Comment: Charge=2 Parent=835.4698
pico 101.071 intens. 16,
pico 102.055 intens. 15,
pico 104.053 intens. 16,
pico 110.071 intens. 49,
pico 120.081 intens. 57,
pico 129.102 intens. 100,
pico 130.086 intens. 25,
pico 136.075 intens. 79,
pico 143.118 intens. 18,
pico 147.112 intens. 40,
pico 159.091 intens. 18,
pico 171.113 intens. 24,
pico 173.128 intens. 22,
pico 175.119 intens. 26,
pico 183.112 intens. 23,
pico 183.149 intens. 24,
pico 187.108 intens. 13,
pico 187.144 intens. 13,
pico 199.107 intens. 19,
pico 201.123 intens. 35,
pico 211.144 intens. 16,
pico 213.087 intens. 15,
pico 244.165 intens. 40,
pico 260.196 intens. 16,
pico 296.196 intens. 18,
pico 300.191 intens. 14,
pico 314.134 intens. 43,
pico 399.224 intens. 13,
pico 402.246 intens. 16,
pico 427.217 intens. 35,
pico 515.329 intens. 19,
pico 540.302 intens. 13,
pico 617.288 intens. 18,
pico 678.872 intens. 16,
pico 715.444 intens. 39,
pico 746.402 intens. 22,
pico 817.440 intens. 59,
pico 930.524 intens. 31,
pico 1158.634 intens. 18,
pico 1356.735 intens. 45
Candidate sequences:
1. VTIPTDLIASNGEVIK, 99%
Chemical formula: C74H128N18O25 | Monoisotopic mass: 1668.9298 Da | Mass error: -2.8 ppm | Share of listed intensity explained: 52% | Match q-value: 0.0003 | Neutral mass: 1668.925 Da
Ion assignments: 102.055: imm E, 129.102: y1-H2O, 130.086: y1-NH3, 147.112: y1, 173.128: a2, 183.112: b2-H2O, 201.123: b2, 260.196: y2, 296.196: b3-H2O, 314.134: int. PTD, 399.224: int. GEVI, 427.217: int. IPTD, 540.302: int. PTDLI, 678.872: y13++, 746.402: y7, 817.440: y8, 930.524: y9, 1158.634: y11, 1356.735: y13

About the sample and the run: Proteolytic enzyme: trypsin. Mass spectrometer used: Q Exactive HF-X.